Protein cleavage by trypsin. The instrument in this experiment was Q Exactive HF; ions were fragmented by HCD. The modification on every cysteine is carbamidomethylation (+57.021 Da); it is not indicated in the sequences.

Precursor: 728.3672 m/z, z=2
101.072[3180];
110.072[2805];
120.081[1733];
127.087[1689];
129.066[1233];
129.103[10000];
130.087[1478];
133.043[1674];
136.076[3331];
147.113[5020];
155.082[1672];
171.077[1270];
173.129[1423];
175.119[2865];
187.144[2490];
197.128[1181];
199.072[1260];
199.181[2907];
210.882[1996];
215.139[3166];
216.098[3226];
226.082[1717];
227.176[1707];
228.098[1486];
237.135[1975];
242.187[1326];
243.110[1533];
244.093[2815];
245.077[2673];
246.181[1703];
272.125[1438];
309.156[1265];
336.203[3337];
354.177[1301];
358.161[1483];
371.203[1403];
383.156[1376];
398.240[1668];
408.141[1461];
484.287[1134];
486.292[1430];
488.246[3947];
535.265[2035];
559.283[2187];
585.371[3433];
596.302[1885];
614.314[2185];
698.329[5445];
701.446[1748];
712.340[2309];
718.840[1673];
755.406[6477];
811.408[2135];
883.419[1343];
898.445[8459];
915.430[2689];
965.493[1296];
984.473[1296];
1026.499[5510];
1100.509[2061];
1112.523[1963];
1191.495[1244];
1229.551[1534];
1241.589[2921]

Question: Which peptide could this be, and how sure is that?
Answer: LTSQQSIYTCVR (prob. 99%)

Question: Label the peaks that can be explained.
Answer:
* 101.072 = imm Q
* 133.043 = imm C(cam)
* 136.076 = imm Y
* 175.119 = y(1)
* 187.144 = a(2)
* 197.128 = b(2)-H2O
* 215.139 = b(2)
* 535.265 = y(4)
* 698.329 = y(5)
* 811.408 = y(6)
* 898.445 = y(7)
* 1026.499 = y(8)
* 1241.589 = y(10)

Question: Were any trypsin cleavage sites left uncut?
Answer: None.